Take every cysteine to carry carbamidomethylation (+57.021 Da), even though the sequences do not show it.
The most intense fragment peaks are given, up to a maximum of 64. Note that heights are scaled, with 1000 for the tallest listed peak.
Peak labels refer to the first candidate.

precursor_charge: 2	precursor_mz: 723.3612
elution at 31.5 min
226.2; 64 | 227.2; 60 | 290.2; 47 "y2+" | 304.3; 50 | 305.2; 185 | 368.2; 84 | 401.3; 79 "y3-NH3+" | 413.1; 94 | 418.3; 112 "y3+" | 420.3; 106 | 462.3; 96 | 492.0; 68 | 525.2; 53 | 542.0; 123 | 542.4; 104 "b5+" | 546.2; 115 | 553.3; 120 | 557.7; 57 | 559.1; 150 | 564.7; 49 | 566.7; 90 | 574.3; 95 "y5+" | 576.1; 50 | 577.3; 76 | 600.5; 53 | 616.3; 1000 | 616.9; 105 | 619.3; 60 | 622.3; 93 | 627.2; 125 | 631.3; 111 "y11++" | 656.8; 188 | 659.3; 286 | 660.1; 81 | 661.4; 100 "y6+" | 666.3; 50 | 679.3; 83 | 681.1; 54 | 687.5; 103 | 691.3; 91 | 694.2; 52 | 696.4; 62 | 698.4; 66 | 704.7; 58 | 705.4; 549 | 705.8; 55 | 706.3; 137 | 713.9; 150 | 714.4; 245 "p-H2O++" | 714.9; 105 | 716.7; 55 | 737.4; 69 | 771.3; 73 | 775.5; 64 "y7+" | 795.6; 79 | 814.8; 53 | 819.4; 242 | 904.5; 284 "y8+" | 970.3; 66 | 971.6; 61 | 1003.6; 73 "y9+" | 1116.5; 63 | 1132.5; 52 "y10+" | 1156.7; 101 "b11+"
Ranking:
  ALEEVENSGVKRD - 99%
Chemical formula: C59H100N18O24 | Calculated mass: 1444.7158 Da | Precursor error: -5.5 ppm | Matched intensity: 20% | Cleavages seen: 9 of 12 | Source protein: Thioredoxin-like fold domain-containing protein (AB1Y20_015803, A0AB34JYT0) | Position in protein: 226-238 | Taxon: Prymnesium parvum | Precursor neutral mass: 1444.708 Da | Order not shown by the fragments: A1-L2, G9-V10, R12-D13

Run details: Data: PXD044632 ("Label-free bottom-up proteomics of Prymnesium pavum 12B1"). organism=Prymnesium parvum. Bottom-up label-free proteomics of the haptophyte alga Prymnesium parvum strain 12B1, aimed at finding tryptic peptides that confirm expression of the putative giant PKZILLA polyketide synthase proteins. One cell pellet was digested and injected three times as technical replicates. Recorded for this sample: strain: 12B1; material: lyophilized cell pellet; extract: tryptic peptides (urea/SDS lysate). The enzyme used for digestion was trypsin. Recorded with CID fragmentation (instrument: Orbitrap Fusion). Fragment tolerance: 0.5 m/z.